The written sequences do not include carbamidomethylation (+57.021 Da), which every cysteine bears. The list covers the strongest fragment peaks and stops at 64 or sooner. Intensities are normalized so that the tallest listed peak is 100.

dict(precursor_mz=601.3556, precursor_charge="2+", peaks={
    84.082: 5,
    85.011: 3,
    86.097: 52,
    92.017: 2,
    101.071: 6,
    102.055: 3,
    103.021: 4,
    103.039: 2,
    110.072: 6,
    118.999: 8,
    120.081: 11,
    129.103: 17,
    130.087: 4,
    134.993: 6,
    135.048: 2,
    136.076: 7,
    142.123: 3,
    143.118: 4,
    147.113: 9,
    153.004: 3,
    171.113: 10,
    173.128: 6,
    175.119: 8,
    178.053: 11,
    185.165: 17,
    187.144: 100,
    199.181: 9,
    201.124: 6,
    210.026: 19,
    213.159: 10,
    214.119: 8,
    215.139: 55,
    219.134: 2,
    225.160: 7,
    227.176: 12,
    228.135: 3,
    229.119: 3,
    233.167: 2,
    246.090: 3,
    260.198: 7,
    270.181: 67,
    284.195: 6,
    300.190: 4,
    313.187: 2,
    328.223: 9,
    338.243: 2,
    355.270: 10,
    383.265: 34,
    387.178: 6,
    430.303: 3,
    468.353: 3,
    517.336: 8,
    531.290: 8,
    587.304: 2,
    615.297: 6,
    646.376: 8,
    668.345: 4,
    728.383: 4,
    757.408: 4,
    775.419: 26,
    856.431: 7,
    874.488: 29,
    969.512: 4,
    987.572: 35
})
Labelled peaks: [(187.144, "a2"), (215.139, "b2"), (86.097, "immonium L/I"), (987.572, "y9"), (874.488, "y8"), (775.419, "y7"), (185.165, "internal-IV-CO"), (129.103, "y1-H2O"), (227.176, "internal-II"), (171.113, "internal-GI"), (355.270, "y3-H2O"), (213.159, "internal-IV"), (199.181, "internal-II-CO"), (328.223, "b3"), (147.113, "y1"), (517.336, "y5"), (646.376, "y6"), (260.198, "y2"), (201.124, "internal-VE-CO"), (284.195, "internal-GIL"), (84.082, "immonium K-NH3"), (143.118, "internal-GI-CO"), (757.408, "y7-H2O"), (130.087, "y1-NH3"), (430.303, "y4"), (102.055, "immonium E"), (229.119, "internal-VE")]
Proposed sequence: TIIVEESGILK - almost certain, 99%
Modified residues: none
Molecular formula: C54H96N12O18
Precursor error: +0.1 ppm
Intensity explained: 62%
Bond coverage: 8 of 10
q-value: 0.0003
From protein: Anion/proton exchange transporter GEF1 (GEF1, P37020)
Residues: 715-725
Taxon: Saccharomyces cerevisiae
Precursor neutral mass: 1200.697 Da
Order not shown by the fragments: T1-I2, G8-I9

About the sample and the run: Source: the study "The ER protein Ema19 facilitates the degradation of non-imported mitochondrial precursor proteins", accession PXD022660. Organisms in this study: Chlamydomonas reinhardtii and Saccharomyces cerevisiae. Proteins were digested with trypsin. Run on Q Exactive HF. Fragments with a clear isotope pattern were recalculated as singly charged ions.